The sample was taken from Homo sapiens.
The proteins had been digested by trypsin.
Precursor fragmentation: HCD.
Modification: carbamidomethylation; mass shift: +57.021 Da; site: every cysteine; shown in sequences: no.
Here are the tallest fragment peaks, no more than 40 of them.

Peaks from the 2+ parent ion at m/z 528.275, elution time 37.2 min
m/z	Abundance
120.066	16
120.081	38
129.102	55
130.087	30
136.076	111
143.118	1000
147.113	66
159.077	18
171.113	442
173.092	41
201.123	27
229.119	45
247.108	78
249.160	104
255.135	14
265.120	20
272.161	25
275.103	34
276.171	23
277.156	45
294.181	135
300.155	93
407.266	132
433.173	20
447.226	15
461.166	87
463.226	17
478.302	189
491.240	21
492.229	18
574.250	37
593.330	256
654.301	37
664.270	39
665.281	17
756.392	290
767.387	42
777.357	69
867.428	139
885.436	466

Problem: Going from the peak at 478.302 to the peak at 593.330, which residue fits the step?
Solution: With a residue mass of 115.027, asparagine (N) with deamidation matches the gap of 115.028.

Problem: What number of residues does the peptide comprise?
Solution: Residues: 9.

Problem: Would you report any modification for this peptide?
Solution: Yes: deamidation on N5.

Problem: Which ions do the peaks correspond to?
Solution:
immonium F	120.08
y1-H2O	129.10
y1-NH3	130.09
immonium Y	136.08
a2	143.12
y1	147.11
b2	171.11
VE-CO internal	201.12
VE internal	229.12
a3	272.16
y2-H2O	276.17
y2-NH3	277.16
y2	294.18
b3	300.16
y3	407.27
N[Deamidated]ALF internal	447.23
y4	478.30
y5	593.33
y6	756.39
y7-H2O	867.43
y7	885.44

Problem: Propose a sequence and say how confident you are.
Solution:
#1 AVEYN[Deamidated]ALFK [0.99]

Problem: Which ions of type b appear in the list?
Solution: b2 and b3.

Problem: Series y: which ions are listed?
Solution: y1, y2, y3, y4, y5, y6 and y7.